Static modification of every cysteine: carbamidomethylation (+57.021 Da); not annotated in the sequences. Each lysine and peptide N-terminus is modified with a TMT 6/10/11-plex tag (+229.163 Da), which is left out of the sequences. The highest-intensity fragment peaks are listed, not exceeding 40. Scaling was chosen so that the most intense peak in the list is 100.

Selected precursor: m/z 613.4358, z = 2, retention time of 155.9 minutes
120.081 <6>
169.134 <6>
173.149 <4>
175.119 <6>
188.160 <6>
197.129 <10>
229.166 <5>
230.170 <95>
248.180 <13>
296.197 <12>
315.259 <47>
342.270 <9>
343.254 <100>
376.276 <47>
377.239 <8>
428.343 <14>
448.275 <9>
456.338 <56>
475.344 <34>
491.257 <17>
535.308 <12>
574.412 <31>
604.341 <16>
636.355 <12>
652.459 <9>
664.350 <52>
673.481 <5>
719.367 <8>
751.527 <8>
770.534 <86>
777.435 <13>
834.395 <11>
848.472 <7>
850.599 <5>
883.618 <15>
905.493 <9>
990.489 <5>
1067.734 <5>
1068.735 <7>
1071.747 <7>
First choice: IIPVVVK (99%)
Modifications: only the fixed ones | Elemental formula: C54[13C]8H110N10[15N]2O12 | Bond coverage: 6 of 6 | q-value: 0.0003 | Taxon: Homo sapiens | Order not shown by the fragments: none
Labelled peaks:
169.134	internal PV-CO
197.129	internal PV
230.170	tag ion
296.197	internal PVV
315.259	a1
343.254	b1
376.276	y1
428.343	a2
456.338	b2
475.344	y2
574.412	y3
652.459	b4
673.481	y4
751.527	b5
770.534	y5
850.599	b6
883.618	y6
Further peaks fit a co-eluting peptide: FASEIAGVDDLGTTGR/3 at m/z 613.32, with y1 175.119, b2 448.275, y5 491.257, b3 535.308, y6 604.341, b4 664.350, y7 719.367, b5 777.435, y8 834.395, b6 848.472, b7 905.493, y10 990.489

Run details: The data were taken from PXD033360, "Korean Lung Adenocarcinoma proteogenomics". The origin of the sample is Homo sapiens. Recorded for this sample: material: lung tissue; clinical group: never-smoker lung adenocarcinoma without EGFR or ALK alteration; extract: tryptic peptides, high-pH reversed-phase fraction, global proteome; fraction: 8. Protease used: trypsin. MS/MS on Q Exactive, fragmentation by HCD.